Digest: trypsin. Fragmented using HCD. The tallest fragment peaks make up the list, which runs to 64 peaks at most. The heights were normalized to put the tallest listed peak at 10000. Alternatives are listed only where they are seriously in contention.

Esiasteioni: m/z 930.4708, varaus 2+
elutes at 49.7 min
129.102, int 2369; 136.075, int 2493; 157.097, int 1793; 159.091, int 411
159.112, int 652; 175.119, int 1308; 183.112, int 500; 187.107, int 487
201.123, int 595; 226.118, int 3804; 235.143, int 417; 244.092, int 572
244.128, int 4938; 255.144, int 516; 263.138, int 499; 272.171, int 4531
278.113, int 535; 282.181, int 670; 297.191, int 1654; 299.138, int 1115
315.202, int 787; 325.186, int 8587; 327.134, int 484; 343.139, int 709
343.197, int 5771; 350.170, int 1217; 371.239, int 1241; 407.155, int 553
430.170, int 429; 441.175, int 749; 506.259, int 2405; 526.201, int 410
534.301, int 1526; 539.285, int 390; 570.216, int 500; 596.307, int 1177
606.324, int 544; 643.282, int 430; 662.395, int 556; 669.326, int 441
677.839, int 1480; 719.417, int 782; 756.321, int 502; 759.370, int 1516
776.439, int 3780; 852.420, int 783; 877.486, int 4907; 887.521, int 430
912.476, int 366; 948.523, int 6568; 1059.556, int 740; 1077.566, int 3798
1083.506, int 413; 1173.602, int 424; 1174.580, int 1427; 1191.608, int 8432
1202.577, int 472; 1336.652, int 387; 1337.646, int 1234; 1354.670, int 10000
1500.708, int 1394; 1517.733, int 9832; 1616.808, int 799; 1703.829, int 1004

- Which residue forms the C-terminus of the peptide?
  That is arginine (R).

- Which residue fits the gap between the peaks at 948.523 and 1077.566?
  The residue matching the gap of 129.043 is glutamate (E), residue mass 129.043.

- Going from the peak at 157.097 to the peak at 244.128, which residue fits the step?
  It works out to 87.031, which fits serine (S) (residue mass 87.032).

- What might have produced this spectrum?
  (+43.01)-ISVYYNEATGGKYVPR (confidence 0.99)

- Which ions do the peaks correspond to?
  {"175.119": "y1", "272.171": "y2", "371.239": "y3", "534.301": "y4", "662.395": "y5", "719.417": "y6", "776.439": "y7", "877.486": "y8", "948.523": "y9", "1077.566": "y10", "539.285": "y10++", "1191.608": "y11", "596.307": "y11++", "1354.670": "y12", "677.839": "y12++", "1517.733": "y13", "759.370": "y13++", "1616.808": "y14", "1703.829": "y15", "852.420": "y15++", "157.097": "b1", "244.128": "b2", "343.197": "b3", "506.259": "b4", "669.326": "b5", "255.144": "y2-NH3", "1059.556": "y10-H2O", "1173.602": "y11-H2O", "1174.580": "y11-NH3", "1336.652": "y12-H2O", "1337.646": "y12-NH3", "1500.708": "y13-NH3", "226.118": "b2-H2O", "325.186": "b3-H2O", "129.102": "a1", "315.202": "a3", "159.112": "SV-CO internal", "187.107": "SV internal", "235.143": "VY-CO internal", "244.092": "NE internal", "263.138": "VY internal", "278.113": "YN internal", "299.138": "YY-CO internal", "327.134": "YY internal", "350.170": "SVY internal", "407.155": "YNE internal", "441.175": "YYN internal", "570.216": "YYNE internal", "136.075": "immonium Y"}

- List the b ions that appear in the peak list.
  b1, b2, b3, b4 and b5.

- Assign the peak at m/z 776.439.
  m/z 776.439 represents y7, namely the last 7 residues (GGKYVPR), charge 1+.

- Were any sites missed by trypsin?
  Count: 1. Location: after K12.

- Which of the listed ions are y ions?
  y1, y2, y3, y4, y5, y6, y7, y8, y9, y10, y11, y12, y13, y14 and y15.